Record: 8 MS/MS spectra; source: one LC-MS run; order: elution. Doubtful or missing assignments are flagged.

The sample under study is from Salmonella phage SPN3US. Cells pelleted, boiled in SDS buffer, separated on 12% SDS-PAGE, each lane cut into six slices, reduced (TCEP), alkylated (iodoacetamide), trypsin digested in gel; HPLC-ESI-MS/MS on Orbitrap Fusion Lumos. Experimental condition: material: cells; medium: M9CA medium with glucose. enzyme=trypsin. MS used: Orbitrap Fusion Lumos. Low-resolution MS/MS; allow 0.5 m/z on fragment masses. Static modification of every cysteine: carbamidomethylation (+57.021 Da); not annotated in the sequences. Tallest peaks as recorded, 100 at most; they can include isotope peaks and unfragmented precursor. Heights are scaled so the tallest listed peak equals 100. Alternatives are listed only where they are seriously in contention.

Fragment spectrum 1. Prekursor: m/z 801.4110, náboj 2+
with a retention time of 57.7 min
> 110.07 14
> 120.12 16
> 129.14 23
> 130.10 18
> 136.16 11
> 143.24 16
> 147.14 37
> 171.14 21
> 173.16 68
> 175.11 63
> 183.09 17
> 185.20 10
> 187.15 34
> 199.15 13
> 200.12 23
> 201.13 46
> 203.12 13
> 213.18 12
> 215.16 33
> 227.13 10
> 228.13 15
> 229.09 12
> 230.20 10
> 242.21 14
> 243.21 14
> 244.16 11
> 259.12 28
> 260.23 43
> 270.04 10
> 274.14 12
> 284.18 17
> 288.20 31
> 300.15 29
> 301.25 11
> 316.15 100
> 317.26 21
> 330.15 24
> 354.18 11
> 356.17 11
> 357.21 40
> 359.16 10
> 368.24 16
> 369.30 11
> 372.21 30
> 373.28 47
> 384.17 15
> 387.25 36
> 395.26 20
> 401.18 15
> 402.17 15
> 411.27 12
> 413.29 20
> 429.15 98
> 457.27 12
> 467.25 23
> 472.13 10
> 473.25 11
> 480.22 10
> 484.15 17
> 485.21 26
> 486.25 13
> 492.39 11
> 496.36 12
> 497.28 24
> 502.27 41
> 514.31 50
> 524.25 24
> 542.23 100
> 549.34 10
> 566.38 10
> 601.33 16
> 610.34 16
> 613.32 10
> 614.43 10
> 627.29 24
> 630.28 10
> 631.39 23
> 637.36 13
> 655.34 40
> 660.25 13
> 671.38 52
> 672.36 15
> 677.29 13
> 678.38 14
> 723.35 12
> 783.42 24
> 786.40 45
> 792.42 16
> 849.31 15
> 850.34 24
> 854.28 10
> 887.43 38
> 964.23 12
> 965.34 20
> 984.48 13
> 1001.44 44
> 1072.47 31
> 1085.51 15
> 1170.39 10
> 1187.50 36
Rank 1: SLDVDANTN(deam)GQVVIR (0.98)
Formula: C66H112N20O26 | Precursor mass error: +1.1 ppm | Share of listed intensity explained: 29%
What each peak is: a2 173.16, y1 175.11, b2-H2O 183.09, b2 201.13, y2 288.20, b3 316.15, y3 387.25, b6 601.33, y5 614.43, y6 671.38, y6 isotope 672.36, y7 786.40, prec-H2O²⁺ 792.42, y8 887.43, y9-NH3 984.48, y9 1001.44, y10 1072.47, y11 1187.50

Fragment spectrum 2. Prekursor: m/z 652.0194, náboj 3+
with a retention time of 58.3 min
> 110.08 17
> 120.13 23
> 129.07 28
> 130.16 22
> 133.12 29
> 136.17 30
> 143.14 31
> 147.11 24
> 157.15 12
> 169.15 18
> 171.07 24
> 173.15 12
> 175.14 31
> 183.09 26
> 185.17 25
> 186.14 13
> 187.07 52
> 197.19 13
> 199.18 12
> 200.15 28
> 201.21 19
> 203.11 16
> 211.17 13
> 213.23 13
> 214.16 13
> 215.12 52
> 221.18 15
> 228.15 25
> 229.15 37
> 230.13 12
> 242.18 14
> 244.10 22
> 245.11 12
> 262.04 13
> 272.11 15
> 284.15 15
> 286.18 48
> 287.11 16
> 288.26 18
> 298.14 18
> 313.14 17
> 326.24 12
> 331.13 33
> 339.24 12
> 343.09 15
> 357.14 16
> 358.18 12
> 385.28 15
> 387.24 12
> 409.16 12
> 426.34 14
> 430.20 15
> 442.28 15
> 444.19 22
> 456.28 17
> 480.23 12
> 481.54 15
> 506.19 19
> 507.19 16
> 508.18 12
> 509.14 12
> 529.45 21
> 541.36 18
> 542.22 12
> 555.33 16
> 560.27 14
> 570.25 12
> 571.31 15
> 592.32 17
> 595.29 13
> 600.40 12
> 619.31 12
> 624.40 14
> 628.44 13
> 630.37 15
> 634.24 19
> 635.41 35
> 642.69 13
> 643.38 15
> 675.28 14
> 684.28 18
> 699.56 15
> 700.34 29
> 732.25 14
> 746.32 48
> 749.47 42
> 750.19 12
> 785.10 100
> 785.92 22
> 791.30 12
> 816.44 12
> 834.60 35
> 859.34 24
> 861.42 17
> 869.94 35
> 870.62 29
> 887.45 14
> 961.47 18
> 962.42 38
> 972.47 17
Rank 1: DVAVAVESSRPGTIPEAVR picked at isotope +1 (0.99)
Formula: C83H141N25O29 | Share of listed intensity explained: 25%
What each peak is: y1 175.14, a2 187.07, b2 215.12, b3 286.18, b4 385.28, b5 or y4-H2O 456.28, b6 555.33, y5 571.31, y12²⁺ or b13²⁺ 635.41, b7 or y6 684.28, y14²⁺ 749.47, y15²⁺ 785.10, y16²⁺ 834.60, y17²⁺ 869.94

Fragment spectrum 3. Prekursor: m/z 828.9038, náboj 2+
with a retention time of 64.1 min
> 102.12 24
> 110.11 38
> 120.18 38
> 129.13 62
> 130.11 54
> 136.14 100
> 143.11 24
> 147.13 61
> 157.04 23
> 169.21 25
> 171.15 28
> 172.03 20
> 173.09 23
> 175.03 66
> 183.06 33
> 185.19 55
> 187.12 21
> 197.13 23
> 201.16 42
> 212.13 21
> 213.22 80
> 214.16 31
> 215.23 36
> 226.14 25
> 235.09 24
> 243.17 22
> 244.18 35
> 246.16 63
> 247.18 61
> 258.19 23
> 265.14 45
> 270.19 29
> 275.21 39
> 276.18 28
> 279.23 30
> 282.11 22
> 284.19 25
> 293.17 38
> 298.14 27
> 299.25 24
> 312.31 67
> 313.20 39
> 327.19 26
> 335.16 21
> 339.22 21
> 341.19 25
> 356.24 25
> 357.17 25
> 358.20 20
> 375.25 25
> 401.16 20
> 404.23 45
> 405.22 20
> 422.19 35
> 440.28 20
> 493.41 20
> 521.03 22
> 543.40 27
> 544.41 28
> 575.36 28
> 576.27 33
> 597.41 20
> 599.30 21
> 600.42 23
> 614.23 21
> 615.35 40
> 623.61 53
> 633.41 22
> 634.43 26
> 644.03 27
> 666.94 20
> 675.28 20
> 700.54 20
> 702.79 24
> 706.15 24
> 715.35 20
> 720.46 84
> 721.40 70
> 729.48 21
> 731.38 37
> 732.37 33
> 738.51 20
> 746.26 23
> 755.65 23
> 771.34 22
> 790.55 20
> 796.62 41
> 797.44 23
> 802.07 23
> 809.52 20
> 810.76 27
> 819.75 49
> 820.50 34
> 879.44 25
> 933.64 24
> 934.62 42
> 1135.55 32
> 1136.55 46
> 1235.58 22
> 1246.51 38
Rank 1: EYEVSDNVPLATYR picked at isotope +1 (0.90); alternatively EYEVSDN(deam)VPLATYR (0.10)
A deamidated peptide is hard to tell from a heavier isotope of the unmodified one.
Formula: C73H110N18O26 | Share of listed intensity explained: 19%
What each peak is for the leading candidate: a1 102.12, imm Y 136.14, y1 175.03, a2 265.14, b2-H2O 275.21, b2 293.17, b3-H2O 404.23, b3 422.19, a4 or y4-NH3 493.41, y5 623.61, y6 720.46, y8 933.64, y10 1135.55

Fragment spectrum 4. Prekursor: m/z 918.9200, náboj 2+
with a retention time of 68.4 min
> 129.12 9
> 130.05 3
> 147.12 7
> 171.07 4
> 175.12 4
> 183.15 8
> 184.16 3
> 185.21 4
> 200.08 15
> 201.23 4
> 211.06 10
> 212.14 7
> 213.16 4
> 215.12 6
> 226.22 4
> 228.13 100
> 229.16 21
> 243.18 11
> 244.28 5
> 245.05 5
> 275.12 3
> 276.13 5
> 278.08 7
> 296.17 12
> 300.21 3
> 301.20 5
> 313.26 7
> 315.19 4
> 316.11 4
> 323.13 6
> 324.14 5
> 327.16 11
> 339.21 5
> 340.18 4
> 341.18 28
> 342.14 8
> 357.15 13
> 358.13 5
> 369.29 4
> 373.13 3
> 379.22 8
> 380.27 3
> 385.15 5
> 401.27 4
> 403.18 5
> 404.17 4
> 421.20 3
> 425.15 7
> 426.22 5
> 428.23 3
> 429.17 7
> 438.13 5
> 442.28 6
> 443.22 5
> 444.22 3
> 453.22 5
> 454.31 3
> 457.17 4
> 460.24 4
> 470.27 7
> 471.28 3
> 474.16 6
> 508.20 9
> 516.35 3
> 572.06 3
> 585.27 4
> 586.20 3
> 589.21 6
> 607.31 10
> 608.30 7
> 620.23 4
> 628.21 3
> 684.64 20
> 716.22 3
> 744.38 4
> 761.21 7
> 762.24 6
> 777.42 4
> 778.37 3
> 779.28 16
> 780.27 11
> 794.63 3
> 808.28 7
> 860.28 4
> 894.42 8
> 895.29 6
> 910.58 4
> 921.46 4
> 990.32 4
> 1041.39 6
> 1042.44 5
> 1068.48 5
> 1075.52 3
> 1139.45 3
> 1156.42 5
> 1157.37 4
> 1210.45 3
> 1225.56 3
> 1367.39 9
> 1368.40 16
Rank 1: LNIEPNDFN(deam)GDVETMK (0.95)
Formula: C78H121N19O30S | Precursor mass error: +0.4 ppm | Share of listed intensity explained: 43%
What each peak is: y1-H2O 129.12, y1 147.12, a2 200.08, b2-NH3 211.06, b2 228.13, y2 278.08, a3 313.26, b3-H2O 323.13, b3 341.18, y3 379.22, a4 442.28, b4-NH3 453.22, b4 470.27, y4 508.20, y5 607.31, y12²⁺ 684.64, y7 or b7-NH3 779.28, y8 894.42, y8 isotope 895.29, y10-NH3 1139.45, y10 1156.42, y10 isotope 1157.37, y12 1367.39

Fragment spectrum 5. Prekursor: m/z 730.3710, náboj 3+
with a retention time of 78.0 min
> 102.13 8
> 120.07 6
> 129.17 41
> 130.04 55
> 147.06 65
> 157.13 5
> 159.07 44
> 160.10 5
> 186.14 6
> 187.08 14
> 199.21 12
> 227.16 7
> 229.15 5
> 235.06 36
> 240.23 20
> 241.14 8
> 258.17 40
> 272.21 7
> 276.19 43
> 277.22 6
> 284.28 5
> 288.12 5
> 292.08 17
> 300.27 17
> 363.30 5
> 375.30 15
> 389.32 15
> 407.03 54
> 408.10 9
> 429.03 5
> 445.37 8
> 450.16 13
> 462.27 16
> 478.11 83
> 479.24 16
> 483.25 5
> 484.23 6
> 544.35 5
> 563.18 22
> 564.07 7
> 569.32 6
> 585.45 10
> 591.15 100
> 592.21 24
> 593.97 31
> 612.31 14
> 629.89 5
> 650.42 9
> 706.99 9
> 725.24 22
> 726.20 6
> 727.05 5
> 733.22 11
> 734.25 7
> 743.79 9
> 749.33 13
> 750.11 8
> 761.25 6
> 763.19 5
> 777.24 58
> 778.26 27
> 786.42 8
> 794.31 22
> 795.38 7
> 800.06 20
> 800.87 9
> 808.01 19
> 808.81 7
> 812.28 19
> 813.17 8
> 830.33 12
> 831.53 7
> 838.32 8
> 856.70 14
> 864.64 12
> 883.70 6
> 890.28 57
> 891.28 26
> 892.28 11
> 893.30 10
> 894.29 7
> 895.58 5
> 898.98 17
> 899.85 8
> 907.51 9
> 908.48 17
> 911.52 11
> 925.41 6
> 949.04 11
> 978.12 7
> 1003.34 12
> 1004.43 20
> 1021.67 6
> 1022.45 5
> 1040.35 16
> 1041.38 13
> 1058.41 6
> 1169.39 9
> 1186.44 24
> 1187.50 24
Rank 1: HN(-nh3)GDALWLIPNRDELSVEK (0.75)
What each peak is: y1-NH3 130.04, y1 147.06, imm W 159.07, b2 235.06, y2 276.19, y5²⁺ 288.12, b3 292.08, b7²⁺ 389.32, b4 407.03, b4 isotope 408.10, y4 462.27, b5 478.11, b5 isotope 479.24, a6 563.18, b6 591.15, b6 isotope 592.21, y10²⁺ 593.97, y11²⁺ 650.42, y12²⁺ 706.99, b13²⁺ 743.79, b7 777.24, b7 isotope 778.26, y13²⁺ 800.06, b14²⁺ 808.01, y14²⁺ 856.70, b15²⁺ 864.64, b8 890.28, b8 isotope 891.28, b16-H2O²⁺ 898.98, y17²⁺ 978.12, b9 1003.34, y10 1186.44

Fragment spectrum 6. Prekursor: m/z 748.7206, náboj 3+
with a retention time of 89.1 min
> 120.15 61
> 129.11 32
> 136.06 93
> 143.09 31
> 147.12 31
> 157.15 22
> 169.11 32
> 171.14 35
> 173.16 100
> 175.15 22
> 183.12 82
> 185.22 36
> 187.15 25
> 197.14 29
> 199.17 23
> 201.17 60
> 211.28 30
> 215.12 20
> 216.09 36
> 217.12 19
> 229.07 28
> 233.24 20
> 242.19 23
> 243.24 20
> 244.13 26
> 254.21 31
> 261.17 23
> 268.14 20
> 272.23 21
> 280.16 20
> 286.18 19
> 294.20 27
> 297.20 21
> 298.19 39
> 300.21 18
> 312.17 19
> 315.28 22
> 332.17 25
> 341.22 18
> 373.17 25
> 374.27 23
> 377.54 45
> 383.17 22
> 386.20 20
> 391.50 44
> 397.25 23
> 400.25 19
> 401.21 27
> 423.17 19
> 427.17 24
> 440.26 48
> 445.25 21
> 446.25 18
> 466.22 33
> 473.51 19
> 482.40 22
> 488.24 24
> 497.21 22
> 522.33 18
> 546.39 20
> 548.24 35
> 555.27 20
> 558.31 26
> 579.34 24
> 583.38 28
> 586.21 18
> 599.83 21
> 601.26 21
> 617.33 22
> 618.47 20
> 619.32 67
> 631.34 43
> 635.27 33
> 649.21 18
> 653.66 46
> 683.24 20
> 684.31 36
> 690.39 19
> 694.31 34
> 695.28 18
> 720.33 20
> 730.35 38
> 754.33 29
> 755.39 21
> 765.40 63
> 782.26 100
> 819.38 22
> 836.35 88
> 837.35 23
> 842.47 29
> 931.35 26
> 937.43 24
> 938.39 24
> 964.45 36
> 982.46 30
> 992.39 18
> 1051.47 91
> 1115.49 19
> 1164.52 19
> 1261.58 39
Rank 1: SLPVGFM(ox)AYPISQAADITAFK picked at isotope +1 (0.99)
Formula: C104H159N23O30S | Share of listed intensity explained: 38%
What each peak is: imm F 120.15, y1-H2O 129.11, imm Y 136.06, y1 147.12, a2 173.16, y3²⁺ or b2-H2O 183.12, b2 201.17, b3-H2O 280.16, y2 294.20, b3 298.19, y7²⁺ 383.17, b4 397.25, y4 466.22, y5 579.34, b6 601.26, y12²⁺ 631.34, y6 694.31, y6 isotope 695.28, a7 720.33, y7 765.40, b8 819.38, y8 836.35, y8 isotope 837.35, y9 964.45, b9 982.46, y10 1051.47, y11 1164.52, y12 1261.58

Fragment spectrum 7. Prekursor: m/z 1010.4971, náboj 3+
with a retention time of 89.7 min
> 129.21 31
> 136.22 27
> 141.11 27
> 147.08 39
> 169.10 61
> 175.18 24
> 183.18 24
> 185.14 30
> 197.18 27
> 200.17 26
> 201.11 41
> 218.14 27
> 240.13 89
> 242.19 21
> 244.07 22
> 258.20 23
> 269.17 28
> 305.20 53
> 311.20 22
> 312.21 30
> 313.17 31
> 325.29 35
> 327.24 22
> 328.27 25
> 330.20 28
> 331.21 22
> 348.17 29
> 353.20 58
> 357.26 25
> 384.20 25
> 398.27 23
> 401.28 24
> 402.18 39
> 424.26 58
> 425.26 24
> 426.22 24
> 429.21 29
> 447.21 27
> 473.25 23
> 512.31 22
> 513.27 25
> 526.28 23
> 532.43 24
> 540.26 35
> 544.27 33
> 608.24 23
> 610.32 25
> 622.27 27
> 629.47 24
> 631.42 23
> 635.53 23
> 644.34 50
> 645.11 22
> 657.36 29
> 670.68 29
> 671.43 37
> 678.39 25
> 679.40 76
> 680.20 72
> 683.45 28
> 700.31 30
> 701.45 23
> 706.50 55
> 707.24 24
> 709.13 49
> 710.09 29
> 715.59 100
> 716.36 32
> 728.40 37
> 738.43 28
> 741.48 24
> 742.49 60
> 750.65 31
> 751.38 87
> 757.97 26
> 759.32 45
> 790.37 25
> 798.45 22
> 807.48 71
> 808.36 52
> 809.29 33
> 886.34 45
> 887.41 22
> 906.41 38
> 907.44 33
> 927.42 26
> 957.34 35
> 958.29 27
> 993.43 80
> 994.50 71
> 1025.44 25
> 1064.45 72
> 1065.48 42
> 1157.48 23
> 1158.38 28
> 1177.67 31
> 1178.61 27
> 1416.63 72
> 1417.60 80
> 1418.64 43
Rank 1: GGGRPDM(ox)AQAGGTDAAALPAALASVQGW(diox)VSAK (0.85)
Formula: C127H205N39O45S | Precursor mass error: +0.7 ppm | Share of listed intensity explained: 34%
What each peak is: y1 147.08, y2-H2O 200.17, y2 218.14, y3 305.20, b4-NH3 311.20, b4 328.27, b6 540.26, y5 622.27, b14²⁺ 644.34, y6 679.40, b16²⁺ 715.59, b17²⁺ 750.65, y7-NH3 790.37, b18-H2O²⁺ 798.45, y7 or b18²⁺ 807.48, b9 886.34, b9 isotope 887.41, y8 906.41, b21²⁺ 927.42, b10 957.34, b10 isotope 958.29, y9 993.43, y10 1064.45, y10 isotope 1065.48, y11 1177.67, y11 isotope 1178.61, y14 1416.63, y14 isotope 1417.60

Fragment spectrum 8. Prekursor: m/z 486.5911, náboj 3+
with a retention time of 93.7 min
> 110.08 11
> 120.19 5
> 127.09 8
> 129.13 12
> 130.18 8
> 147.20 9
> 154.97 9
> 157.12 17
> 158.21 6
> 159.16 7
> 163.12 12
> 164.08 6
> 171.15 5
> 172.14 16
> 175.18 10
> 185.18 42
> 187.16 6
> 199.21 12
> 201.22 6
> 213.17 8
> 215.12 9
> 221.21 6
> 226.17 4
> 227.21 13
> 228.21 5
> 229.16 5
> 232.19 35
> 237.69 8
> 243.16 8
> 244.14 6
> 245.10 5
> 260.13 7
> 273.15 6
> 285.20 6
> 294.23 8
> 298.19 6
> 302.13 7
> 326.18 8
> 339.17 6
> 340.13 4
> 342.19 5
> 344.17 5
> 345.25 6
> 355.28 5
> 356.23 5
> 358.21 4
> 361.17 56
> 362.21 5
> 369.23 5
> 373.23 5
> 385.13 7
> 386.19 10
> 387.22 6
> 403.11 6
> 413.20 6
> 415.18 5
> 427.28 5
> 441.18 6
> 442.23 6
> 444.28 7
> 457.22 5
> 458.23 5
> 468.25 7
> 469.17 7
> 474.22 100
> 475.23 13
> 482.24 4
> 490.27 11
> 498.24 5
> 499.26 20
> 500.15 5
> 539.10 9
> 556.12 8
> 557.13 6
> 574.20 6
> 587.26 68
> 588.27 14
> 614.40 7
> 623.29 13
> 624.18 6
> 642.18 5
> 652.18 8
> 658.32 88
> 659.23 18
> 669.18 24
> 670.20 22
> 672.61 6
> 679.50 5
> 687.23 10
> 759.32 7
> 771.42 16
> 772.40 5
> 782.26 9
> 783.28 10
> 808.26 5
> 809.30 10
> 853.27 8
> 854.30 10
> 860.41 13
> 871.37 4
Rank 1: GNTGEN(deam)LLALLEGR (0.95)
Formula: C61H104N18O23 | Precursor mass error: -0.5 ppm | Share of listed intensity explained: 47%
What each peak is: b2-NH3 154.97, y1-H2O 157.12, y1 175.18, y2-NH3 215.12, y2 232.19, y4²⁺ 237.69, b3 273.15, y5²⁺ 294.23, y3 361.17, y3 isotope 362.21, y7²⁺ 386.19, b5-H2O 441.18, y4-NH3 457.22, y4 474.22, y4 isotope 475.23, b6-H2O 556.12, b6 574.20, y5 587.26, y5 isotope 588.27, y6 658.32, y6 isotope 659.23, b7 687.23, y7 771.42, y7 isotope 772.40, b9 871.37